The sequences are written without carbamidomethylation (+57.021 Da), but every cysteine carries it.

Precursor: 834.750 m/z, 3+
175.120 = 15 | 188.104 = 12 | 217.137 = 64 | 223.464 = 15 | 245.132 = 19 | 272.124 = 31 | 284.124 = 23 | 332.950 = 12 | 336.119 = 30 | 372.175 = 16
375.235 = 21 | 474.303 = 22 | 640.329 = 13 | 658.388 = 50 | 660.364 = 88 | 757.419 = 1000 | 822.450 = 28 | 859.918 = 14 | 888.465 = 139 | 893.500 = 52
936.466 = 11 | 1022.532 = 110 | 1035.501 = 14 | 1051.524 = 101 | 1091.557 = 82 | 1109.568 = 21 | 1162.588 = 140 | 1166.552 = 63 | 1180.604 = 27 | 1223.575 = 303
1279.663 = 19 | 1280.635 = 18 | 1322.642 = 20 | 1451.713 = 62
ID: MIVLHDLAESAVGDYMPGEVSIR
Probability: 0.99
Alternatives: none
Mods: none | Chemical formula: C109H176N28O35S2 | Intensity explained: 93% | Organism: Nitrososphaera viennensis | Precursor neutral mass: 2501.228 Da
Peak annotations: 175.120: y1, 375.235: y3, 474.303: y4, 660.364: y6, 757.419: y7, 888.465: y8, 1051.524: y9, 1166.552: y10, 1223.575: y11, 1322.642: y12, 245.132: b2, 822.450: b7, 893.500: b8, 1022.532: b9, 1109.568: b10, 1180.604: b11, 1279.663: b12, 1451.713: b14, 1091.557: b10-18, 1162.588: b11-18, 217.137: a2, 272.124: int(VGD), 284.124: int(PGE), 336.119: int(GDY)

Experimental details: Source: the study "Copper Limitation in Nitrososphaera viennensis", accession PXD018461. The sample was obtained from Nitrososphaera viennensis EN76. Biomass filtered, bead-beating lysis, TRIzol protein extraction, methanol/acetone wash, in-solution Lys-C/trypsin digestion, desalting; 0.5 µg peptides on EASY-Spray C18, label-free DDA HCD on Q Exactive Plus. Sample conditions: strain: EN76; material: cells; treatment: copper limitation (TETA chelator); time: 13 days; extract: TRIzol protein extract. Protein digestion was performed with trypsin. MS instrument: Q Exactive Plus. The peak lists were processed by MaxQuant, which moves fragments of known charge to their 1+ m/z.